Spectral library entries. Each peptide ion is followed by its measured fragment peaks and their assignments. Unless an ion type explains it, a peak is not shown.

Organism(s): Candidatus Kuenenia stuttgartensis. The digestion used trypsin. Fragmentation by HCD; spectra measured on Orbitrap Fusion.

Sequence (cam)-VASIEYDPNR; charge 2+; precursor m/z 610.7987
mass_to_charge:129.103 h:85 id:a1+
mass_to_charge:136.076 h:2 id:imm(Y)
mass_to_charge:173.129 h:5 id:int. SI-CO
mass_to_charge:175.120 h:6 id:y1+
mass_to_charge:183.114 h:2 id:int. SI-H2O
mass_to_charge:200.141 h:62 id:a2+
mass_to_charge:201.125 h:4 id:int. SI
mass_to_charge:212.104 h:1 id:int. PN
mass_to_charge:228.136 h:29 id:b2+
mass_to_charge:243.135 h:1 id:int. IE
mass_to_charge:272.137 h:1 id:y2-NH3+
mass_to_charge:297.157 h:19 id:b3-H2O+
mass_to_charge:315.168 h:12 id:b3+
mass_to_charge:330.168 h:2 id:int. SIE
mass_to_charge:368.206 h:2 id:y3-H2O+
mass_to_charge:369.190 h:9 id:y3-NH3+
mass_to_charge:386.217 h:89 id:y3+
mass_to_charge:410.242 h:6 id:b4-H2O+
mass_to_charge:484.218 h:2 id:y4-NH3+
mass_to_charge:501.244 h:5 id:y4+
mass_to_charge:539.286 h:1 id:b5-H2O+
mass_to_charge:557.297 h:2 id:b5+
mass_to_charge:601.798 h:1 id:prec-H2O++
mass_to_charge:664.309 h:21 id:y5+
mass_to_charge:775.341 h:3 id:y6-H2O+
mass_to_charge:793.352 h:37 id:y6+
mass_to_charge:906.437 h:19 id:y7+
mass_to_charge:975.460 h:3 id:y8-H2O+
mass_to_charge:976.443 h:2 id:y8-NH3+
mass_to_charge:993.469 h:100 id:y8+
mass_to_charge:1064.507 h:34 id:y9+
Probability correct: 0.85

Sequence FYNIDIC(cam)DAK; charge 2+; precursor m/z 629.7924
mass_to_charge:120.082 h:79 id:imm(F)
mass_to_charge:129.103 h:8 id:y1-H2O+
mass_to_charge:136.077 h:74 id:imm(Y)
mass_to_charge:147.114 h:7 id:y1+
mass_to_charge:200.141 h:15 id:y2-H2O+
mass_to_charge:201.125 h:4 id:y2-NH3+
mass_to_charge:218.151 h:15 id:y2+
mass_to_charge:228.136 h:10 id:int. NI
mass_to_charge:276.066 h:7 id:int. C(cam)D
mass_to_charge:278.115 h:11 id:int. YN
mass_to_charge:283.146 h:100 id:a2+
mass_to_charge:311.141 h:26 id:b2+
mass_to_charge:315.168 h:30 id:y3-H2O+
mass_to_charge:333.179 h:10 id:y3+
mass_to_charge:343.163 h:11 id:int. NID
mass_to_charge:347.104 h:6 id:int. C(cam)DA
mass_to_charge:389.151 h:7 id:int. DIC(cam)
mass_to_charge:425.184 h:23 id:b3+
mass_to_charge:456.248 h:5 id:int. NIDI
mass_to_charge:493.210 h:34 id:y4+
mass_to_charge:504.179 h:5 id:int. DIC(cam)D
mass_to_charge:606.295 h:34 id:y5+
mass_to_charge:721.323 h:62 id:y6+
mass_to_charge:834.407 h:37 id:y7+
mass_to_charge:931.424 h:15 id:y8-NH3+
mass_to_charge:948.451 h:94 id:y8+
mass_to_charge:1094.488 h:5 id:y9-NH3+
mass_to_charge:1111.515 h:15 id:y9+
Probability correct: 0.99

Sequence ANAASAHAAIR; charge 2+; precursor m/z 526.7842
mass_to_charge:158.093 h:7 id:a2+
mass_to_charge:169.062 h:10 id:b2-NH3+
mass_to_charge:175.120 h:13 id:y1+
mass_to_charge:186.088 h:62 id:b2+
mass_to_charge:257.126 h:57 id:b3+
mass_to_charge:284.173 h:11 id:y5++
mass_to_charge:311.137 h:6 id:b4-NH3+
mass_to_charge:319.691 h:6 id:y6++
mass_to_charge:328.163 h:6 id:b4+
mass_to_charge:359.242 h:10 id:y3+
mass_to_charge:363.208 h:16 id:y7++
mass_to_charge:398.727 h:24 id:y8++
mass_to_charge:430.279 h:29 id:y4+
mass_to_charge:434.245 h:25 id:y9++
mass_to_charge:491.267 h:11 id:y10++
mass_to_charge:518.272 h:10 id:prec-NH3++
mass_to_charge:567.339 h:48 id:y5+
mass_to_charge:638.376 h:35 id:y6+
mass_to_charge:725.409 h:100 id:y7+
mass_to_charge:796.446 h:59 id:y8+
mass_to_charge:867.484 h:47 id:y9+
Probability correct: 0.99